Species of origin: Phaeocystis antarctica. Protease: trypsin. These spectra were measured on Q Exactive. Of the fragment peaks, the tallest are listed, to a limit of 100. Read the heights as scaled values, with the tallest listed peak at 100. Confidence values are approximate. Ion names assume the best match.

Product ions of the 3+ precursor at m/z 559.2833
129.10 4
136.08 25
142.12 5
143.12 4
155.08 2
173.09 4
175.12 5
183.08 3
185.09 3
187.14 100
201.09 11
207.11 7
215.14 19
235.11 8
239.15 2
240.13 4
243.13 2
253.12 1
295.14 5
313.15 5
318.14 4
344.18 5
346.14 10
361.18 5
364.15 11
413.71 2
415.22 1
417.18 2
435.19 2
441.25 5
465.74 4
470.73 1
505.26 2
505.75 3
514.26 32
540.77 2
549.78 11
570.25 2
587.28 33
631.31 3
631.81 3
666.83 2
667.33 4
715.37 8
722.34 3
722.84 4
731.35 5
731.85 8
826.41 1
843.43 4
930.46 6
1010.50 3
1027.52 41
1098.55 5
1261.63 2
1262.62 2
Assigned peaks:
  175.12 y1 +R
  361.18 y3 +GE
  587.28 y5 +PE
  715.37 y6 +K
  843.43 y7 +Q
  930.46 y8 +S
  465.74 y8++
  1027.52 y9 +P
  514.26 y9++
  1098.55 y10 +A
  549.78 y10++
  631.31 y11++ +Y
  666.83 y12++ +A
  731.35 y13++ +E
  215.14 b2 +TI
  344.18 b3 +E
  415.22 b4 +A
  570.25 y5-NH3
  826.41 y7-NH3
  413.71 y7-NH3++
  505.26 y9-H2O++
  505.75 y9-NH3++
  540.77 y10-H2O++
  722.34 y13-H2O++
  722.84 y13-NH3++
  187.14 a2
  173.09 internal EA-CO
  183.08 internal EA-H2O
  185.09 internal PS
  201.09 internal EA
  207.11 internal AY-CO
  235.11 internal AY
  243.13 internal IE
  295.14 internal PSQ-H2O
  313.15 internal PSQ
  346.14 internal EAY-H2O
  364.15 internal EAY
  435.19 internal EAYA
  441.25 internal PSQK
  136.08 imm. Y
  631.81 y11++ 13C
  731.85 y13++ 13C
Peptide matches:
* TIEAYAPSQKPEGER (99%)
Mass error: +4.0 ppm
Bonds covered: 11 of 14
Neutral mass: 1674.828 Da
Specificity: one end was not made by the enzyme